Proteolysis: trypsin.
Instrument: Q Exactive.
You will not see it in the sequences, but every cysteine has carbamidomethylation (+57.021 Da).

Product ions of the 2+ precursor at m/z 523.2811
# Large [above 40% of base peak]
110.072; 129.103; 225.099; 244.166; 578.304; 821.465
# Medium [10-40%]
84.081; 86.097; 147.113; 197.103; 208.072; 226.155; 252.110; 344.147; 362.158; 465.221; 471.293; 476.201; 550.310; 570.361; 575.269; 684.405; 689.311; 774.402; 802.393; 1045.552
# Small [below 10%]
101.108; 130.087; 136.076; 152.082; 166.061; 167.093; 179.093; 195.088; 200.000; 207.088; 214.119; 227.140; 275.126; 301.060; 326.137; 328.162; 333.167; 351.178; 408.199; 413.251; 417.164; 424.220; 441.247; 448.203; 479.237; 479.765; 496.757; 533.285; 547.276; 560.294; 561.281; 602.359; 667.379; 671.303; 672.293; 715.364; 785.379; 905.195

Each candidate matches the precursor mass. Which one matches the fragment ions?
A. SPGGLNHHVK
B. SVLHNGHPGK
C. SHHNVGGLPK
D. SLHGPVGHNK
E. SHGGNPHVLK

C. Per candidate, the matched b and y ions number 2 for A, 2 for B, 13 for C, 2 for D and 5 for E.

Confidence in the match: firm, 99%
Fragment matches: 84.081 = Imm-K-NH3, 86.097 = Imm-L/I, 101.108 = Imm-K, 110.072 = Imm-H, 129.103 = y1-H2O+, 130.087 = y1-NH3+, 147.113 = y1+, 197.103 = a2+, 207.088 = b2-H2O+, 214.119 = NV internal, 225.099 = b2+, 226.155 = y2-H2O+, 227.140 = y2-NH3+, 244.166 = y2+, 252.110 = HN internal, 275.126 = HH internal, 328.162 = NVGG internal, 344.147 = b3-H2O+, 351.178 = HNV internal, 362.158 = b3+, 408.199 = HNVG internal, 448.203 = a4+, 471.293 = y5+, 476.201 = b4+, 479.765 = y9++, 547.276 = a5+, 570.361 = y6+, 575.269 = b5+, 667.379 = y7-NH3+, 671.303 = b7-H2O+, 684.405 = y7+, 689.311 = b7+, 774.402 = a8+, 802.393 = b8+, 821.465 = y8+, 1045.552 = p+